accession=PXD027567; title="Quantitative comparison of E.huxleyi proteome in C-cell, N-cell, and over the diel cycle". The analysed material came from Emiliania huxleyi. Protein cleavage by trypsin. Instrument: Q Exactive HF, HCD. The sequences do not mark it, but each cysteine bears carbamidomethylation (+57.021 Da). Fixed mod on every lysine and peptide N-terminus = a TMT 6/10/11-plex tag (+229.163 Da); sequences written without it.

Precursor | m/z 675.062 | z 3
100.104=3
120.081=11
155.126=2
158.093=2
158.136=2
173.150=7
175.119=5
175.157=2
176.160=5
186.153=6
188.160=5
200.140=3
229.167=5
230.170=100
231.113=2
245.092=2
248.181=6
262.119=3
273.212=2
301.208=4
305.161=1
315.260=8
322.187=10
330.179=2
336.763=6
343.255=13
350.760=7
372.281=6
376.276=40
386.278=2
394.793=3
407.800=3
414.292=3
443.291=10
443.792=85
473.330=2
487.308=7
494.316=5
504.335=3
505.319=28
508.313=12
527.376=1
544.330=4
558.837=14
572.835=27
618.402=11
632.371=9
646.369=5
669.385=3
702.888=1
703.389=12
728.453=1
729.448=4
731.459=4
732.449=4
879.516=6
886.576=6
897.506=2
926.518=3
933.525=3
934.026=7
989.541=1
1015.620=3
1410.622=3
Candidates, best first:
1) LKADEEFNIEK [firm]
Mods: only the fixed ones; Molecular formula: C83[13C]12H154N17[15N]3O27; Backbone bonds with an ion: 10 of 10; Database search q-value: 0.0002; Protein: V-type proton ATPase subunit E (EHUX00137_LOCUS45757, A0A7S3TX83); Residues: 50-60; Protein's organism: Emiliania huxleyi; Order taken from the database: none
Interpreted peaks:
| m/z | ion |
|---|---|
| 376.276 | y1 |
| 505.319 | y2 |
| 618.402 | y3 |
| 732.449 | y4 |
| 879.516 | y5 |
| 343.255 | b1 |
| 350.760 | b2^2 |
| 386.278 | b3^2 |
| 886.576 | b4 |
| 443.792 | b4^2 |
| 1015.620 | b5 |
| 508.313 | b5^2 |
| 572.835 | b6^2 |
| 646.369 | b7^2 |
| 703.389 | b8^2 |
| 487.308 | y2-H2O |
| 315.260 | a1 |
| 669.385 | p-NH3^3 |
| 262.119 | internal FN |
| 544.330 | internal KAD |
| 120.081 | immonium F |
| 230.170 | intact tag |